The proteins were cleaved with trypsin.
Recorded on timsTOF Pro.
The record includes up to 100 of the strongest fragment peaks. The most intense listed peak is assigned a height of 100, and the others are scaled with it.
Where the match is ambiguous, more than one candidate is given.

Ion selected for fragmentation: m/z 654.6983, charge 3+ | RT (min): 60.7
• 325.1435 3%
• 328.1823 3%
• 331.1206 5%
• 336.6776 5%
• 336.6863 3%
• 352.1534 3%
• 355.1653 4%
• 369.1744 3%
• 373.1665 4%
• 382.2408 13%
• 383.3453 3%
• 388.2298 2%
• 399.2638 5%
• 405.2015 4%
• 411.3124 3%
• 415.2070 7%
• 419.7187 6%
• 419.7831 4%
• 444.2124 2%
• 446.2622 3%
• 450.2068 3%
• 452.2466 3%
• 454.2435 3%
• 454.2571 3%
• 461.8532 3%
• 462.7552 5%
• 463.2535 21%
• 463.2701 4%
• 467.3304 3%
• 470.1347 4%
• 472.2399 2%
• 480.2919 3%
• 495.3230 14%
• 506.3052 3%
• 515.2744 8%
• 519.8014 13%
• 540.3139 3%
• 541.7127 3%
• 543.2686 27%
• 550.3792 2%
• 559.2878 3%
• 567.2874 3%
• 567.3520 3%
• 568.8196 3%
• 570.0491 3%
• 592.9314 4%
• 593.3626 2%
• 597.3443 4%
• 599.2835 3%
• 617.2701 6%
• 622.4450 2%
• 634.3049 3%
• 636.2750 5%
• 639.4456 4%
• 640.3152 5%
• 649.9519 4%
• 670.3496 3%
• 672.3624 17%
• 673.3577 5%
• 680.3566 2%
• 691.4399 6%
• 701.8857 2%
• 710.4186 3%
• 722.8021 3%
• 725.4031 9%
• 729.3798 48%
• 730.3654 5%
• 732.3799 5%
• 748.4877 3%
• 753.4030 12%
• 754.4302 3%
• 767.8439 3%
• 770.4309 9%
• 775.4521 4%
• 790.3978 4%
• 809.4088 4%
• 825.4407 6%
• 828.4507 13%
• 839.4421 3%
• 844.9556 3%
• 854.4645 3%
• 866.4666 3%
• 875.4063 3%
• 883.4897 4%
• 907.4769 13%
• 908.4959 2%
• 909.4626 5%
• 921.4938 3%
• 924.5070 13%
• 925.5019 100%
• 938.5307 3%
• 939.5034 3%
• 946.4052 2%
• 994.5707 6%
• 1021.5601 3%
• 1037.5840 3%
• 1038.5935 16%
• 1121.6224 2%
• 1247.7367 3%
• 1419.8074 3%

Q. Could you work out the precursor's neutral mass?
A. Using (m/z − 1.00728) × 3, the mass is 1961.073 Da.

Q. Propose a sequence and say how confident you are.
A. VLDSGAPIK[Carbamyl]IPVGPETLGR
Probability: 90%

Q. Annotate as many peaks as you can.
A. y4 (446.2622); y6 (672.3624); y6^2 (336.6863); y7 (729.3798); y8 (828.4507); y9 (925.5019); y9^2 (463.2535); y10 (1038.5935); y10^2 (519.8014); y13 (1419.8074); y13^2 (710.4186); b3 (328.1823); b4 (415.2070); b5 (472.2399); b6 (543.2686); b7 (640.3152); b8 (753.4030); b9 (924.5070); b9^2 (462.7552); b10 (1037.5840); y9-NH3 (908.4959); y9-H2O^2 (454.2571); y10-NH3 (1021.5601); y17-H2O^2 (866.4666); b9-NH3 (907.4769); b9-NH3^2 (454.2435); a6 (515.2744); int DSGA (331.1206); int LDSG (373.1665); int PIK[Carbamyl] (382.2408); int PIK[Carbamyl]I (495.3230); int PIK[Carbamyl]IPV (691.4399)

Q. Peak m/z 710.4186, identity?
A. m/z 710.4186 = y13^2; the last 13 residues (PIKIPVGPETLGR), charge 2+.

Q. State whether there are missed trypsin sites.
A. None were missed.

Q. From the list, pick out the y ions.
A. y4, y6, y7, y8, y9, y10 and y13.

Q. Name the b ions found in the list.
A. b3, b4, b5, b6, b7, b8, b9 and b10.